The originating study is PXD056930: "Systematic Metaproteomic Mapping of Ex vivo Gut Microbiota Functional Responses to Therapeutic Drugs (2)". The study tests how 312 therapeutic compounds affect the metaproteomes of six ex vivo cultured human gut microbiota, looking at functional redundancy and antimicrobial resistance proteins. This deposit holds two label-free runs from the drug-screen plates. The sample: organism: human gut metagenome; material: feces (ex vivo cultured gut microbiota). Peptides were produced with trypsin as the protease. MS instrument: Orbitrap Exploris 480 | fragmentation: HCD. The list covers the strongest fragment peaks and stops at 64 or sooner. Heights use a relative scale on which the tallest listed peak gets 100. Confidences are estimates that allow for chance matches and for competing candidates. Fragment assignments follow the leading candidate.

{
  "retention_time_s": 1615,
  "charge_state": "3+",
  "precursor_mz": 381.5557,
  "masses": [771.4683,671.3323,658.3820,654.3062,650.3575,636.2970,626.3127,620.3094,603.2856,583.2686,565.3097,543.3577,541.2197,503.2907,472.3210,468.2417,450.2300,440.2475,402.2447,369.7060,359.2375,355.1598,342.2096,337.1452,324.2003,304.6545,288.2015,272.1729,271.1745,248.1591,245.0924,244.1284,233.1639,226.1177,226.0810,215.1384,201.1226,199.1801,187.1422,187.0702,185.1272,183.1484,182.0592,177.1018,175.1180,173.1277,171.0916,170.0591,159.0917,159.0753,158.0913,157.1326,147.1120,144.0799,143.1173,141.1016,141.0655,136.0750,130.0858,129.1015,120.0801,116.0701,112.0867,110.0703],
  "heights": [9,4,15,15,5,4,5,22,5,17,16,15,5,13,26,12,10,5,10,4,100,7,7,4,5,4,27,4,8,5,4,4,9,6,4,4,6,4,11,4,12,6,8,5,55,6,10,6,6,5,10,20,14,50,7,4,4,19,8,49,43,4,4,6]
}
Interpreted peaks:
175.1180  y1
288.2015  y2
359.2375  y3
472.3210  y4
543.3577  y5
658.3820  y6
771.4683  y7
671.3323  b6
158.0913  y1-NH3
271.1745  y2-NH3
342.2096  y3-NH3
226.0810  b2-H2O
355.1598  b3-NH3
468.2417  b4-NH3
583.2686  b5-NH3
654.3062  b6-NH3
157.1326  int(AL-CO)
159.0753  int(DA-CO)
185.1272  int(AL)
187.0702  int(DA)
244.1284  int(DK)
112.0867  imm R-NH3
Likeliest peptide: QDKLDALALR (0.99)
Elemental formula: C49H87N15O16
Theoretical neutral mass: 1141.6455 Da
Mass error: -0.2 ppm
Explained intensity: 48%
Bond coverage: 7 of 9
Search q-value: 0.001
Neutral mass: 1141.645 Da
Stretches of unproven order: Q1-K3